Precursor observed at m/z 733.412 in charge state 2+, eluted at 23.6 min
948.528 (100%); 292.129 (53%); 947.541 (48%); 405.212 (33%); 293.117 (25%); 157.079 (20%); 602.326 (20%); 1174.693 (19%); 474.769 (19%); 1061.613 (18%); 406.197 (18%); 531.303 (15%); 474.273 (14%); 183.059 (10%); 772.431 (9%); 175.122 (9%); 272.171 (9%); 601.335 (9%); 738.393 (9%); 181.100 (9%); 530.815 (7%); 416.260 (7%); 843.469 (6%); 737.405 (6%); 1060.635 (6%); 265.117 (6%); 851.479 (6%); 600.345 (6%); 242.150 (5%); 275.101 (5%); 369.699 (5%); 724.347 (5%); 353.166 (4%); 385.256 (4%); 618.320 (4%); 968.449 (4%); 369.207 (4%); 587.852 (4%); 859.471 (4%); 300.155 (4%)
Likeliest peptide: YQILPLHSQ[Deamidated]IPR (near certain)
Modified residues: deamidation on Q9
Chemical formula: C68H108N18O18
Monoisotopic mass: 1464.8089 Da
Explained intensity: 57%
Cleavages seen: 9 of 11
Protein match: ATP-dependent RNA helicase A (DHX9, Q08211)
Residues: 681-692
Neutral mass: 1464.809 Da
Matched peaks: {"175.122": "y1", "242.150": "int QI", "272.171": "y2", "275.101": "b2-NH3", "292.129": "b2", "369.699": "y6 2+", "385.256": "y3", "405.212": "b3", "474.769": "y8 2+", "531.303": "y9 2+", "587.852": "y10 2+", "601.335": "y5", "738.393": "y6", "851.479": "y7", "948.528": "y8", "1061.613": "y9", "1174.693": "y10"}

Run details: Species: Homo sapiens. Recorded for this sample: run type: fraction series; strain: Jurkat; material: cell lysate; extract: ubiquitinated peptides (COFRADIC enrichment); method: Q Exactive. The protein sample was treated with trypsin for digestion. Precursor fragmentation: HCD.